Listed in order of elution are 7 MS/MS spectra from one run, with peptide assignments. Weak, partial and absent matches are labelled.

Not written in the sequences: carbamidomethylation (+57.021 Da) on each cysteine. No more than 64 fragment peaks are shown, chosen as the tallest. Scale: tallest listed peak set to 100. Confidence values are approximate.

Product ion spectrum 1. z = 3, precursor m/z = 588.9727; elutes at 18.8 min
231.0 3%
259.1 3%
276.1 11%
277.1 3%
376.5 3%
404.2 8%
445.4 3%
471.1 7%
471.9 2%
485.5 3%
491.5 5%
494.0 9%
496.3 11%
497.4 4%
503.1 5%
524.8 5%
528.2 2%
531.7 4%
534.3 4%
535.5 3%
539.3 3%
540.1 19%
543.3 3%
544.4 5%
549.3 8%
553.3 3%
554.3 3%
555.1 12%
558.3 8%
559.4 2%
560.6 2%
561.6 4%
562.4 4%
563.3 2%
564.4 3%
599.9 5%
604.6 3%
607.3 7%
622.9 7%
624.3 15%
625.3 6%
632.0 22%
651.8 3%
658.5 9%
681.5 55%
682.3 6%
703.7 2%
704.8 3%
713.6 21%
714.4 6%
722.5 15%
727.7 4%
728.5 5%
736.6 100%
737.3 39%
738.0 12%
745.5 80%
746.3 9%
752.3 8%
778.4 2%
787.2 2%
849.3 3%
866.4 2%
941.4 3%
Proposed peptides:
- FKQVEES(+27.99)HKQHLAR 0.55
- other 0.45
Identified fragments: 496.3 is y4 | 624.3 is y5 | 752.3 is y6 | 632.0 is y10^2 | 681.5 is y11^2 | 745.5 is y12^2 | 540.1 is y13^3 | 276.1 is b2 | 404.2 is b3 | 607.3 is y5-NH3 | 558.3 is y9-H2O^2 | 259.1 is b2-NH3 | 497.4 is y4 isotope | 625.3 is y5 isotope

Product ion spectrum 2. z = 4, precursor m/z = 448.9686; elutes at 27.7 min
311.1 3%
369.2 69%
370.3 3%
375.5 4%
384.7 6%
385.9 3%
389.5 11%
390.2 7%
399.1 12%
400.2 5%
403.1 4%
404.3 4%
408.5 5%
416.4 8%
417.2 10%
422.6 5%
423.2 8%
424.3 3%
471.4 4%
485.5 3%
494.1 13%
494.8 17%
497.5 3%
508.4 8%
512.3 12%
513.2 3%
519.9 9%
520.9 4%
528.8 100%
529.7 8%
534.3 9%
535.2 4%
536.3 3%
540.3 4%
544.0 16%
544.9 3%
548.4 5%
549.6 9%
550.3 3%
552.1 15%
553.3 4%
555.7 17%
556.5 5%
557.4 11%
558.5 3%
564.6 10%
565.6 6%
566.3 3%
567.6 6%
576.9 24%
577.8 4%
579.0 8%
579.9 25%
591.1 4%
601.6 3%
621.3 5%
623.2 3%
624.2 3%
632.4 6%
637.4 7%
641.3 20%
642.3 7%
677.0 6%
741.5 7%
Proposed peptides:
- RQNLEHYN(+0.98)GKEFEK 0.98
Identified fragments: 423.2 is y3 | 552.1 is y4 | 369.2 is y6^2 | 508.4 is y8^2 | 576.9 is y9^2 | 399.1 is b3 | 512.3 is b4 | 528.8 is b8^2 | 557.4 is b9^2 | 519.9 is b8-H2O^2 | 641.3 is b5 or y10^2 | 424.3 is y3 isotope | 513.2 is b4 isotope | 553.3 is y4 isotope

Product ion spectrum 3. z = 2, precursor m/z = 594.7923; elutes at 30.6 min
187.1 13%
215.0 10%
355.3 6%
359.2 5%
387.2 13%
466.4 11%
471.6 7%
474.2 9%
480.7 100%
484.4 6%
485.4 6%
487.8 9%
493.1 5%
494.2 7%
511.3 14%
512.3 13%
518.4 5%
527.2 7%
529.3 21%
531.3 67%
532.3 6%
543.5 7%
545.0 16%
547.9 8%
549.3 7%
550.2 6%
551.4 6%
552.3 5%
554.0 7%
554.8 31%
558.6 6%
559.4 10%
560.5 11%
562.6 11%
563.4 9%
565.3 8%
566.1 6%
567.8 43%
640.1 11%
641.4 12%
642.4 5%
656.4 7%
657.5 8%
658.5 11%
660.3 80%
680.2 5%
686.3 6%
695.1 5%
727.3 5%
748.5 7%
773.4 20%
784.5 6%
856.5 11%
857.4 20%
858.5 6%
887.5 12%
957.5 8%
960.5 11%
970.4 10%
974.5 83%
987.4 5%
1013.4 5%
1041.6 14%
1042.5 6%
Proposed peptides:
- TISNLEGSPS(+27.99)R 0.60
- TISNLEGS(+27.99)PSR 0.25
- other 0.15
Identified fragments (first sequence): 387.2 is y3 | 474.2 is y4 | 531.3 is y5 | 660.3 is y6 | 773.4 is y7 | 887.5 is y8 | 974.5 is y9 | 487.8 is y9^2 | 215.0 is b2 | 529.3 is b5 | 658.5 is b6 | 957.5 is y9-NH3 | 511.3 is b5-H2O | 641.4 is b6-NH3 | 784.5 is b8-H2O | 187.1 is a2 | 532.3 is y5 isotope

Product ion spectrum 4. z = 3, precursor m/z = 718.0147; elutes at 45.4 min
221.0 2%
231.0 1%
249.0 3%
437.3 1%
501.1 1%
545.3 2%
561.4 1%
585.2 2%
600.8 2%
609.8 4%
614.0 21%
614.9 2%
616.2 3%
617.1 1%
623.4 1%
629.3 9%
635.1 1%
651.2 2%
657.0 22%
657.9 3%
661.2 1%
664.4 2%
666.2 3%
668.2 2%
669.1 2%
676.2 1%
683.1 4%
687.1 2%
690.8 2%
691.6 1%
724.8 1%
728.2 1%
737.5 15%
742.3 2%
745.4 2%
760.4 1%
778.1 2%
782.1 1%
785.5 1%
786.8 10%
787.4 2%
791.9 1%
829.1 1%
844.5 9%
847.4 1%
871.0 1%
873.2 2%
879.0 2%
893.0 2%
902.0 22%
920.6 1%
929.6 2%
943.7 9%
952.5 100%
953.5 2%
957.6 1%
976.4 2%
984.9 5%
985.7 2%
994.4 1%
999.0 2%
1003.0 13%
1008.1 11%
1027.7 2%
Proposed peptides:
- FTTS(+27.99)DVAAIETDKEGVQNAK 0.85
- other 0.15
Identified fragments: 616.2 is y6 | 745.4 is y7 | 873.2 is y8 | 609.8 is y11^2 | 666.2 is y12^2 | 737.5 is y14^2 | 786.8 is y15^2 | 844.5 is y16^2 | 952.5 is y18^2 | 1003.0 is y19^2 | 249.0 is b2 | 893.0 is y17-H2O^2 | 629.3 is y18-H2O^3 | 221.0 is a2 | 902.0 is y17^2 or b17-H2O^2 | 943.7 is y18-H2O^2 or y18-NH3^2 | 617.1 is y6 isotope

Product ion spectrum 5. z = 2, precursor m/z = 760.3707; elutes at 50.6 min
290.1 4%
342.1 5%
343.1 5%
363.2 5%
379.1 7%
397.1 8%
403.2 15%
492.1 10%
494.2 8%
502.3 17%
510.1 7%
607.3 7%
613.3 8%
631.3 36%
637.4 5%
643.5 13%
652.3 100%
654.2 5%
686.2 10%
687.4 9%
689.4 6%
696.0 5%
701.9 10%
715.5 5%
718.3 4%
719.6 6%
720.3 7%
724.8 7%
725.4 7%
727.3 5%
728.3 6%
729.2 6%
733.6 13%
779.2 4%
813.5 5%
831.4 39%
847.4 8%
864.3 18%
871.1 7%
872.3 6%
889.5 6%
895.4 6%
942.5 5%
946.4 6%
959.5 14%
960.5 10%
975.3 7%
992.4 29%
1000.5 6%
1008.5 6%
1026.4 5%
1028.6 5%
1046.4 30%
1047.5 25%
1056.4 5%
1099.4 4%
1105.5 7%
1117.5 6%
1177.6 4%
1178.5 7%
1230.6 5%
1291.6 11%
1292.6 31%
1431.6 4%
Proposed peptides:
- VQN(+0.98)MSQSIEVLDR 0.85
- VQ(+0.98)NMSQSIEVLDR 0.10
Identified fragments (first sequence): 290.1 is y2 | 403.2 is y3 | 502.3 is y4 | 631.3 is y5 | 831.4 is y7 | 959.5 is y8 | 1046.4 is y9 | 1177.6 is y10 | 1292.6 is y11 | 343.1 is b3 | 689.4 is b6 | 889.5 is b8 | 1117.5 is b10 | 1230.6 is b11 | 613.3 is y5-H2O | 727.3 is y6-NH3 | 813.5 is y7-H2O | 942.5 is y8-NH3 | 1028.6 is y9-H2O | 701.9 is y12-H2O^2 | 1000.5 is b9-H2O | 1099.4 is b10-H2O | 960.5 is y8 isotope | 1047.5 is y9 isotope

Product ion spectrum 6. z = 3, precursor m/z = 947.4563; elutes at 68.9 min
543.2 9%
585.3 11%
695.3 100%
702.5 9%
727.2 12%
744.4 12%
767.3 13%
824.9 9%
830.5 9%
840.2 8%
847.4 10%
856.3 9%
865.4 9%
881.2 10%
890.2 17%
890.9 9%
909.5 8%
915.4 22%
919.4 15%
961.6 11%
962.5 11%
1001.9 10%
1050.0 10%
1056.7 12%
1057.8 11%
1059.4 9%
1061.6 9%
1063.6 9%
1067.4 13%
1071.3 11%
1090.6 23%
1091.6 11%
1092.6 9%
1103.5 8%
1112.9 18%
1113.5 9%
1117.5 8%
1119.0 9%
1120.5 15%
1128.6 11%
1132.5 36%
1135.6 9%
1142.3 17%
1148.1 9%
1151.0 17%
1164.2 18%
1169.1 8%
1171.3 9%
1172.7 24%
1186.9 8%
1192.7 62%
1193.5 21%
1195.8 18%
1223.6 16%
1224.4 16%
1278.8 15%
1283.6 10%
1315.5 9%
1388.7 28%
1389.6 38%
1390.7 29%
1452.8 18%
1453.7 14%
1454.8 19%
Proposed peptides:
- Q(-17.03)VSVTNDGSQLGALVPSECGDLSDPALK 0.20
- QVSVTN(-17.03)DGSQLGALVPSECGDLSDPALK 0.15
- other 0.65
Identified fragments (first sequence): 543.2 is y5 | 915.4 is y9 | 1388.7 is y13 | 695.3 is y13^2 | 744.4 is y14^2 | 1452.8 is b15 | 1223.6 is b13-NH3 | 727.2 is b15^2 or b7 | 1453.7 is b15 isotope

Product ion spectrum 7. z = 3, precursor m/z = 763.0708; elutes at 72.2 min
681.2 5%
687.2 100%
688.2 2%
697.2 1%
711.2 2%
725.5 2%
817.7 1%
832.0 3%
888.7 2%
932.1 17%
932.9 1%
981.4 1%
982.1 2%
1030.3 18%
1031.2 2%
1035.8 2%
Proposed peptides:
- LDPVSLQILQTWNTS(+27.99)YPKR 0.15
- LDPVSLQILQTWNT(+27.99)SYPKR 0.10
- LDPVSLQILQT(+27.99)WNTSYPKR 0.10
- LDPVS(+27.99)LQILQTWNTSYPKR 0.05
- other 0.60
Identified fragments (first sequence): 832.0 is y13^2 | 932.1 is y15^2 | 1030.3 is y17^2 | 687.2 is y17^3 | 681.2 is y17-H2O^3

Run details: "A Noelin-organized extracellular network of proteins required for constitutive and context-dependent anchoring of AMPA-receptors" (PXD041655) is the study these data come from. Organisms in this study: Mus musculus and Rattus norvegicus. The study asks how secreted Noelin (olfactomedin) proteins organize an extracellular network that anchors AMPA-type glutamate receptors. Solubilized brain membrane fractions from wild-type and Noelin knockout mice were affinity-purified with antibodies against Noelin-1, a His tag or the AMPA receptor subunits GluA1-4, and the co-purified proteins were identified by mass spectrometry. The sample: method: Orbitrap Elite, nanoLC-MS/MS, CID top-10, positive; genotype: wild type; treatment: affinity purification with anti-His-tag antibody. Digestion of the proteins employed trypsin. Tandem mass spectra were obtained by CID. Fragment masses are of low resolution, good to about 0.5 m/z.